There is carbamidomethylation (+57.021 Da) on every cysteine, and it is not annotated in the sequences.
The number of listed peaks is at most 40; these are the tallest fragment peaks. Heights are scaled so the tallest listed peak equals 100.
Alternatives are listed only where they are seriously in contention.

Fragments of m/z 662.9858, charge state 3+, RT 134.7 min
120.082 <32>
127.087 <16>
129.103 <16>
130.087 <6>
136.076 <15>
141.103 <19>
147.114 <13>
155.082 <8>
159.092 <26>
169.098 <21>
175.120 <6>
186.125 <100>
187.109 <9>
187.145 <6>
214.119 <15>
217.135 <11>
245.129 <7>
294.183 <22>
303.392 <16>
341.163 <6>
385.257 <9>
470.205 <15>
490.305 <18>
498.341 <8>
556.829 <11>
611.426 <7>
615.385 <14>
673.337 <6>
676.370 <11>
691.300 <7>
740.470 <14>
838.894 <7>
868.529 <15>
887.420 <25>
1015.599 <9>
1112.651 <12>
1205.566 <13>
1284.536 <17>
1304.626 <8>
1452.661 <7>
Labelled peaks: imm(F) (120.08); internal PG-CO (127.09); y1-H2O+ (129.10); y1-NH3+ (130.09); imm(Y) (136.08); y1+ (147.11); internal PG (155.08); imm(W) (159.09); a2+ (186.13); b2+ (214.12); y2+ (294.18); y6-NH3++ (341.16); internal PGWE (470.21); y4+ (490.31); y14++ (838.89); y15++ (887.42); y10+ (1205.57); y11+ (1304.63)
Best candidate: NVPGWEVGTWYGEPVFK with a sodium ion in place of a proton (+21.982 Da); the site is not settled
Match probability: 40%

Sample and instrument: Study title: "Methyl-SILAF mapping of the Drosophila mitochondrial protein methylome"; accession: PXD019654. Species of origin: Drosophila melanogaster. The study maps mitochondrial protein methylation in Drosophila larvae using stable isotope labelling of amino acids in flies (methyl-SILAF) on holidic food. These runs appear to test whether folate species contribute methyl groups to proteins: larvae were fed heavy-labelled serine and total lysates were compared with a background run. The protease used was trypsin. MS2 fragmentation method: HCD.